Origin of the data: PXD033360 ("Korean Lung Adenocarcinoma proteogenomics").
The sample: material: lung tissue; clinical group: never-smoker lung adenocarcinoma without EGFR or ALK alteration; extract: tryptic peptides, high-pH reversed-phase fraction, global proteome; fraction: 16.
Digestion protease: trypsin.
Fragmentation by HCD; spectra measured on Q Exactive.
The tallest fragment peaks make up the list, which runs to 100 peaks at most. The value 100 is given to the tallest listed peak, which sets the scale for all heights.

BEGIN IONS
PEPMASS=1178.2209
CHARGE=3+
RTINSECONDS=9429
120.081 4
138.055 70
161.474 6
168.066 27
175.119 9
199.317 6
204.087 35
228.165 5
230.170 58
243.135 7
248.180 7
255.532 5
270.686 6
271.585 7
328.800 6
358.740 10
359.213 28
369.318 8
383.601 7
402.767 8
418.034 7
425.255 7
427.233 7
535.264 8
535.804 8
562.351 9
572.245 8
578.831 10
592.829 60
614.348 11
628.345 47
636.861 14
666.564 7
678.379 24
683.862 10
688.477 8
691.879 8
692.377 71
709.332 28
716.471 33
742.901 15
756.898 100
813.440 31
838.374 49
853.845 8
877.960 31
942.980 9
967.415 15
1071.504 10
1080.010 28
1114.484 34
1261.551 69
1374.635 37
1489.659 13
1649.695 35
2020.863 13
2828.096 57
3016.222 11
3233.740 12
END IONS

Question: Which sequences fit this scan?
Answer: {"(tmt)-EK(tmt)PPC(cam)NAQELEEC(cam)DIFFEESSSLC(cam)R": "near certain"}

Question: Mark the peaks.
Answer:
Imm-F: 120.081
y1: 175.119
intact tag: 230.170
int EL: 243.135
b2++: 358.740
b1: 359.213
y4: 535.264
b5++: 535.804
b6++: 592.829
b7++: 628.345
b8-NH3++: 683.862
a2: 688.477
b8++: 692.377
y6: 709.332
b2: 716.471
b9++: 756.898
b10++: 813.440
y7: 838.374
b11++: 877.960
y8: 967.415
b14-NH3++: 1071.504
b14++: 1080.010
y9: 1114.484
y10: 1261.551
y11: 1374.635
y12: 1489.659
y13: 1649.695
y16: 2020.863

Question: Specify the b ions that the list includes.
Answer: b1, b2, b5, b6, b7, b8, b9, b10, b11 and b14.

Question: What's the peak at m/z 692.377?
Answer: Peak m/z 692.377 -> b8++: the first 8 residues (EKPPCNAQ), charge 2+.

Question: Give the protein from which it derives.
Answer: NudC domain-containing protein 1 (NUDCD1, Q96RS6), residues 398 to 422.